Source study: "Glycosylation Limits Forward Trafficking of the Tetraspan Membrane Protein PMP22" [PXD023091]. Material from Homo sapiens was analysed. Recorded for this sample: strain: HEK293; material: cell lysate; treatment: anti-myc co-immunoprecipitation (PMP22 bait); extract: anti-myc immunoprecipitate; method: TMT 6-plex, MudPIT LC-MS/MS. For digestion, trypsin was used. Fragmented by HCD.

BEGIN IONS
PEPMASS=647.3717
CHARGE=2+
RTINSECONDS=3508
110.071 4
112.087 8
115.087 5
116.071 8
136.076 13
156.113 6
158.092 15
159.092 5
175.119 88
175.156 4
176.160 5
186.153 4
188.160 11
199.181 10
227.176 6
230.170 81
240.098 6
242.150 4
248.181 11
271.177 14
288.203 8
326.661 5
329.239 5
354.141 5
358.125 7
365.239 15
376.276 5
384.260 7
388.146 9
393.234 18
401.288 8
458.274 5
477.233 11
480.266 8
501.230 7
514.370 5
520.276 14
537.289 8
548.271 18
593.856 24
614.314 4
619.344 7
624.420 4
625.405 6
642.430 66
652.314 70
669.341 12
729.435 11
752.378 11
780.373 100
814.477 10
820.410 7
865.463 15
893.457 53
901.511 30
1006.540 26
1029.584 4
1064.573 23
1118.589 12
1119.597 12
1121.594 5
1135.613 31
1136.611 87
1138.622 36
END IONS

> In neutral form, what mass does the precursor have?
Neutral mass = 2 × (m/z − 1.00728) = 1292.729 Da.

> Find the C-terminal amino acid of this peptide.
R, arginine.

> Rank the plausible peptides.
[TMT6plex]-YSGDQILIR
Confidence: 99%
Alternative assignments: nothing close

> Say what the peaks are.
175.119 y1
288.203 y2
401.288 y3
514.370 y4
642.430 y5
814.477 y7
901.511 y8
393.234 b1
480.266 b2
537.289 b3
652.314 b4
780.373 b5
893.457 b6
1006.540 b7
158.092 y1-17
271.177 y2-17
384.260 y3-17
625.405 y5-17
365.239 a1
752.378 a5
865.463 a6
199.181 internal IL-28
227.176 internal IL
242.150 internal QI
388.146 internal SGDQ
112.087 imm(R-17)
136.076 imm(Y)
230.170 tag ion

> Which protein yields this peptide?
Translocation protein SEC63 homolog (SEC63, Q9UGP8), residues 218 to 226.

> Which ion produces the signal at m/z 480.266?
Peak at m/z 480.266, assigned b2: the first 2 residues (YS), charge 1+.